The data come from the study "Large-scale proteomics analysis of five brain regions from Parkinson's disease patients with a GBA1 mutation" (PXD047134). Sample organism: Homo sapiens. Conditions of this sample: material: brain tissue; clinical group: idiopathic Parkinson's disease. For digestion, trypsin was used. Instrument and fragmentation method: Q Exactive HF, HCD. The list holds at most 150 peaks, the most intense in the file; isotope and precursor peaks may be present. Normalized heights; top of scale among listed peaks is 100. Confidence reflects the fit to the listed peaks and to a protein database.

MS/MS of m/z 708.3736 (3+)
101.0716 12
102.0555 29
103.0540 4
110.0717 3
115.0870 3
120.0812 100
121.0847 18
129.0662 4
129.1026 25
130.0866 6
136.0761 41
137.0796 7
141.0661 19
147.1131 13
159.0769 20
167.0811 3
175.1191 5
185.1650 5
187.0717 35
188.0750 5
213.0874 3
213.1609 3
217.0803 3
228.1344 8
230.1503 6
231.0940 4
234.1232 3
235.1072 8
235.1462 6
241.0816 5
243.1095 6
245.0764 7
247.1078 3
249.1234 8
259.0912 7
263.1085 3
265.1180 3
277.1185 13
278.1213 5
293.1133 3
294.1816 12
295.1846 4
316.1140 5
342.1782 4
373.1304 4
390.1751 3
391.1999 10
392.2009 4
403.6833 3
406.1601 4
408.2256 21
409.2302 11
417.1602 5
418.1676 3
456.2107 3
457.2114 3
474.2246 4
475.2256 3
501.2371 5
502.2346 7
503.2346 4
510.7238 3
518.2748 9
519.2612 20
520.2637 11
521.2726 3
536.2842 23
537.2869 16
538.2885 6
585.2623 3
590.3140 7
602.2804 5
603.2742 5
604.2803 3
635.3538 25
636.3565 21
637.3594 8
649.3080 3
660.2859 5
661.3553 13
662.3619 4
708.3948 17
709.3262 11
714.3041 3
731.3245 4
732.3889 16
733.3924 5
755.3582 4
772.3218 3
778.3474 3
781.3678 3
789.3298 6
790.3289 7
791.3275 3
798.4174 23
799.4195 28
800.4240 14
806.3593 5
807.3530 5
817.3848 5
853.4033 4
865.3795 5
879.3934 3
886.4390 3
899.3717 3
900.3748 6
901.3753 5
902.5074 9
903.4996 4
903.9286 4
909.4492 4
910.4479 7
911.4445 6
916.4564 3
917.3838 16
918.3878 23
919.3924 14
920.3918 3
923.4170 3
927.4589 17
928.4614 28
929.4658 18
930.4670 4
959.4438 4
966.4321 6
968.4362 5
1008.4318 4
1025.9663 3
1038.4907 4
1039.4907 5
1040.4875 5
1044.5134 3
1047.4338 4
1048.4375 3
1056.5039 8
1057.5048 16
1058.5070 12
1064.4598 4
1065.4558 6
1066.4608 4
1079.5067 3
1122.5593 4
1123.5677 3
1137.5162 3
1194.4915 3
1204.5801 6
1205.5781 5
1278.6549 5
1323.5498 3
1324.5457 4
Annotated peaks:
- y1 +R, 175.1191
- y5, 590.3140
- y6 +A, 661.3553
- y7 +A, 732.3889
- y9 +GL, 902.5074
- b2 +AG, 129.0662
- b13, 1122.5593
- b15 +VG, 1278.6549
- a2, 101.0716
- immonium E, 102.0555
- immonium H, 110.0717
- y6 iso1, 662.3619
- y7 iso1, 733.3924
- b13 iso1, 1123.5677
Possible peptides:
1. AGESVLVHGASGGVGLAACQIAR 70%
Precursor neutral mass: 2122.099 Da